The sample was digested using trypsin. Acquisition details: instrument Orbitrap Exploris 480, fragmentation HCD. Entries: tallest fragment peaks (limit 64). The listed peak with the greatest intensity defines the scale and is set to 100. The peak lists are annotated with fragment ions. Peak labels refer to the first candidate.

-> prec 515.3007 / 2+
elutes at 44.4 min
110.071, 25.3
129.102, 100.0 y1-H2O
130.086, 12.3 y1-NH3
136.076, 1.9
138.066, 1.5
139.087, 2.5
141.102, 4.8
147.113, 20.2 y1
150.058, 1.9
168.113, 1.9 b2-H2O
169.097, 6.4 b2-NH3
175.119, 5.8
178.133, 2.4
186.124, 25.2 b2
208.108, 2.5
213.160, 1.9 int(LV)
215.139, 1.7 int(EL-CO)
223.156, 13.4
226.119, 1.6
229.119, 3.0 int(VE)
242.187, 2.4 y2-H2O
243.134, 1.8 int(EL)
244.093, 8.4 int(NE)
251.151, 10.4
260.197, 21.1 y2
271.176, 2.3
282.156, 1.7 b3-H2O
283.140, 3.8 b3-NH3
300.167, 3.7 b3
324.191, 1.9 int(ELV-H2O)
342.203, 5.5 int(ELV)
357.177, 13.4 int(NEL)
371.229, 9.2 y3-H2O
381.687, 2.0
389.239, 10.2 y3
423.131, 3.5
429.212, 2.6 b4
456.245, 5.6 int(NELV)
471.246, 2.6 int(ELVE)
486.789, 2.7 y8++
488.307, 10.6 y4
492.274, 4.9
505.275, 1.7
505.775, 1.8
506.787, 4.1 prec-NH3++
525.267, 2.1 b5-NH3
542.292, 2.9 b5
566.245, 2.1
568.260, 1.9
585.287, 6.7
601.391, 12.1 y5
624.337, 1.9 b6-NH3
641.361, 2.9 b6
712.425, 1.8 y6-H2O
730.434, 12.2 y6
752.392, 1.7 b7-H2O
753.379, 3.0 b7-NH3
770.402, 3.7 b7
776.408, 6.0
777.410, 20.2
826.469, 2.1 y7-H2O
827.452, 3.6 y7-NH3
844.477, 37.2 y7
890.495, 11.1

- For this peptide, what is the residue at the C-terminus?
  The residue is lysine (K).

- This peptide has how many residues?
  Length: 9 residues.

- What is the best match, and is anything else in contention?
  * GKNELVELK (99%)

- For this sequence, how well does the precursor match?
  Using the theoretical m/z of 515.3006, one obtains an error of +0.2 ppm.

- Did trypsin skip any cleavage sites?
  No cut occurred after K2, so the count is 1.